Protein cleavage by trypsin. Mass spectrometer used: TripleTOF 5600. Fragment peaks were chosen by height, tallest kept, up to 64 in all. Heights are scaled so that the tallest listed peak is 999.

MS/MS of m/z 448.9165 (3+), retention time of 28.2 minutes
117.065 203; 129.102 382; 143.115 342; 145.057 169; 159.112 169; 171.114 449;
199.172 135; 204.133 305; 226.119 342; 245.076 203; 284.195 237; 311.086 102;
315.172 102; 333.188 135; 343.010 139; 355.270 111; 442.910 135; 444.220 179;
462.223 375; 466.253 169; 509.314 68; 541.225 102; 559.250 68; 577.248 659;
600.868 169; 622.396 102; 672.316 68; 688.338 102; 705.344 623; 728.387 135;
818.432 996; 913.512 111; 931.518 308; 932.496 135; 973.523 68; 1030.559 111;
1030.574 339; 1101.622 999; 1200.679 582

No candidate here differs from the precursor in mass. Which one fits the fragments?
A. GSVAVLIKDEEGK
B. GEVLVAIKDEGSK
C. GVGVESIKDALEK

GSVAVLIKDEEGK, listed as A.

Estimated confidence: 99%
Fragment annotation:
m/z 117.065: a2
m/z 129.102: y1-H2O
m/z 171.114: int(VA)
m/z 204.133: y2
m/z 226.119: b3-H2O
m/z 245.076: int(DE)
m/z 284.195: int(AVL)
m/z 315.172: b4
m/z 355.270: int(LIK)
m/z 442.910: precursor-H2O^3
m/z 462.223: y4
m/z 466.253: y8^2
m/z 509.314: b6-H2O
m/z 577.248: y5
m/z 622.396: b7-H2O
m/z 705.344: y6
m/z 818.432: y7
m/z 913.512: y8-H2O
m/z 931.518: y8
m/z 1030.574: y9
m/z 1101.622: y10
m/z 1200.679: y11